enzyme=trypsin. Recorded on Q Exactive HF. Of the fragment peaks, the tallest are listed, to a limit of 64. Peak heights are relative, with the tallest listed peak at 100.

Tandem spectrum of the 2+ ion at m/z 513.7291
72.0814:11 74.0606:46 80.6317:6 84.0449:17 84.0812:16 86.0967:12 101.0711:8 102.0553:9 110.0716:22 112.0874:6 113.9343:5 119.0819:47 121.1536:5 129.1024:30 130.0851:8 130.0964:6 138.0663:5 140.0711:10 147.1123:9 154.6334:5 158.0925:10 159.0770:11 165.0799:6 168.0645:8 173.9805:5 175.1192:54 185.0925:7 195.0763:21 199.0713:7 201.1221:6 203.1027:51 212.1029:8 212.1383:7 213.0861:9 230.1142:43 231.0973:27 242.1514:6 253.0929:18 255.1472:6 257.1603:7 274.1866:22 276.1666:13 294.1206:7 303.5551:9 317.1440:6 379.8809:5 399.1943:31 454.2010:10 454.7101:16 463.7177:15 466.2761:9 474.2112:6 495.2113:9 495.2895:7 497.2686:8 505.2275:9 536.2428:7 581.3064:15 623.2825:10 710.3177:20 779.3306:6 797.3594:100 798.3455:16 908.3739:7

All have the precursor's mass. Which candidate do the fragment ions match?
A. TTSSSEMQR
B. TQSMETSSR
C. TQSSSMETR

Chosen: C (TQSSSMETR). How many b and y ions does each candidate match? 2 for A, 5 for B and 8 for C.

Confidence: confident
Peak identities:
- a1, 74.0606
- E-H2O immonium, 84.0449
- Q immonium, 101.0711
- E immonium, 102.0553
- R-NH3 immonium, 112.0874
- y1-NH3, 158.0925
- y1, 175.1192
- b2-H2O, 212.1029
- b2-NH3, 213.0861
- b2, 230.1142
- y2, 276.1666
- b3, 317.1440
- y8-H2O 2+, 454.2010
- y4, 536.2428
- y5, 623.2825
- y6, 710.3177
- y7-H2O, 779.3306
- y7, 797.3594
- y8-NH3, 908.3739